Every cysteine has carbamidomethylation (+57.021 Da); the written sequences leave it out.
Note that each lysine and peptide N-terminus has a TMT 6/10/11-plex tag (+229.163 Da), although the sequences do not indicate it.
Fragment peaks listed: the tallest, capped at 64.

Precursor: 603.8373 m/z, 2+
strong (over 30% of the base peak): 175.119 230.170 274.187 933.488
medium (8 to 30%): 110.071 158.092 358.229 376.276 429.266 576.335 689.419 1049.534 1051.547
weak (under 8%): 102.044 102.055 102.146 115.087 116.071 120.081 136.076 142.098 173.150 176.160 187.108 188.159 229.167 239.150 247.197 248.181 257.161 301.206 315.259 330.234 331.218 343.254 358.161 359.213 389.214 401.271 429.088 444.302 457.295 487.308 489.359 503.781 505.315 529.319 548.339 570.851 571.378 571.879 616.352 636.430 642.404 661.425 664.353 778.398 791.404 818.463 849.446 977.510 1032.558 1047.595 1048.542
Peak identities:
m/z 102.06: Imm-E
m/z 120.08: Imm-F
m/z 158.09: y1-NH3
m/z 175.12: y1
m/z 230.17: tag ion
m/z 257.16: y2-NH3
m/z 274.19: y2
m/z 330.23: a1
m/z 358.16: LED internal
m/z 358.23: b1
m/z 389.21: y3
m/z 401.27: a2
m/z 429.27: b2
m/z 548.34: a3
m/z 576.34: b3
m/z 661.43: a4
m/z 689.42: b4
m/z 818.46: b5
m/z 849.45: y7
m/z 933.49: b6
m/z 1032.56: b7
Top hit: QAFLEDVR - high, 99%
Modifications: only the fixed ones; Calculated mass: 1205.6607 Da; Share of listed intensity explained: 64%; Backbone bonds with an ion: 7 of 7; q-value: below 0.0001; Order not fixed by the main ion series: none

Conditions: The sample was taken from Rattus norvegicus. RIPA lysis, TCEP reduction, iodoacetamide alkylation, methanol/chloroform precipitation, trypsin/LysC digestion, TMT10plex labelling and pooling, TiO2 phosphopeptide enrichment; nano RP-LC MS/MS on an LTQ Orbitrap Elite with C18 PepMap columns. Recorded for this sample: strain: INS-1E; material: cell lysate; medium: Krebs-Ringer bicarbonate HEPES buffer; multiplexed conditions: high glucose 16.7 mM and low glucose 2.5 mM at 5, 30 and 60 min. The peptides come from proteins digested with trypsin. Instrument for these spectra: LTQ Orbitrap Elite.